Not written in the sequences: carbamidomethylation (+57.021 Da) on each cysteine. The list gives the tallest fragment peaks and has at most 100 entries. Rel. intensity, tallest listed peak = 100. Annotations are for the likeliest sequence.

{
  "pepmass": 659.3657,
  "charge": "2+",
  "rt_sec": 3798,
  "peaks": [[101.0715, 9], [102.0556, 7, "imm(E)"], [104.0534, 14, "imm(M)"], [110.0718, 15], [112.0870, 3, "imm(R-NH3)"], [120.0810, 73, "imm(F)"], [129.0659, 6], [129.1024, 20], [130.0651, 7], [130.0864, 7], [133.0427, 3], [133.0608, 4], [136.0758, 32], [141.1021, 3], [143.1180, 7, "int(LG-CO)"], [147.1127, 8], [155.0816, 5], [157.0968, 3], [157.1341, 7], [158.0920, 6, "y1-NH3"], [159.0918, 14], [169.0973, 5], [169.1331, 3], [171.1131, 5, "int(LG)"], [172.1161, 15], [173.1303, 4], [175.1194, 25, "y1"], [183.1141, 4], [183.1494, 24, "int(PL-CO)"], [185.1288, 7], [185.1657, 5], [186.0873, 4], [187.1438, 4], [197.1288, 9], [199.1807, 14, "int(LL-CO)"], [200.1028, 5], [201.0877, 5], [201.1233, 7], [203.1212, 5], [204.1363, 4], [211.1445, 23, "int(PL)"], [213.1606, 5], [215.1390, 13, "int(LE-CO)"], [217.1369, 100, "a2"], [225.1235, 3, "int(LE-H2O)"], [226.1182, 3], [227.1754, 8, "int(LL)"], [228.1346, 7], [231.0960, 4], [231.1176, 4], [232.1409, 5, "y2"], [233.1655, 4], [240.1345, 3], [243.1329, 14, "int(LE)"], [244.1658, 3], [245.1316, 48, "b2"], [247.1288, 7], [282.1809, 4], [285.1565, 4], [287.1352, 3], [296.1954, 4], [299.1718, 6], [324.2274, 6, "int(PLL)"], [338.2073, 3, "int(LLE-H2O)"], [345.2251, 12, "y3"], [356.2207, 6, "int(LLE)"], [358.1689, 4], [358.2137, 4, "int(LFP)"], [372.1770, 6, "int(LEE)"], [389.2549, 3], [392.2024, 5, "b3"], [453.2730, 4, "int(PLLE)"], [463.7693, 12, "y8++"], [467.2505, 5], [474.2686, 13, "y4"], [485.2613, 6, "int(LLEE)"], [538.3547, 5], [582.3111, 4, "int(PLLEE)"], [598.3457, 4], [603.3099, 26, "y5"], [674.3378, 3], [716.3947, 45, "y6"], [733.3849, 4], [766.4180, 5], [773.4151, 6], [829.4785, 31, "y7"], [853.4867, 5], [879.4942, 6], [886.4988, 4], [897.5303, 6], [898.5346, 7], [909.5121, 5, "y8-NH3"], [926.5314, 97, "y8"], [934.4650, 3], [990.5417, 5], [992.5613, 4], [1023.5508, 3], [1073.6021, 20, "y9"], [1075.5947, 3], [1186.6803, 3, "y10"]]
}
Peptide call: MLFPLLEELGR (almost certain, 99%)
Formula: C61H100N14O16S
Calculated monoisotopic mass: 1316.7162 Da
Precursor error: +0.5 ppm
Backbone bonds with an ion: 10 of 10
From protein: Protein disulfide-isomerase-like protein of the testis (PDILT, Q8N807)
Location: 422-432
Species: Homo sapiens

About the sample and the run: The sample comes from Homo sapiens. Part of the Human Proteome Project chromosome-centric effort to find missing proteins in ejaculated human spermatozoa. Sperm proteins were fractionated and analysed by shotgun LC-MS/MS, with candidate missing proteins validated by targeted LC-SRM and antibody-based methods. Sample conditions: material: ejaculated spermatozoa. Proteolysis: trypsin. Fragmentation method: HCD.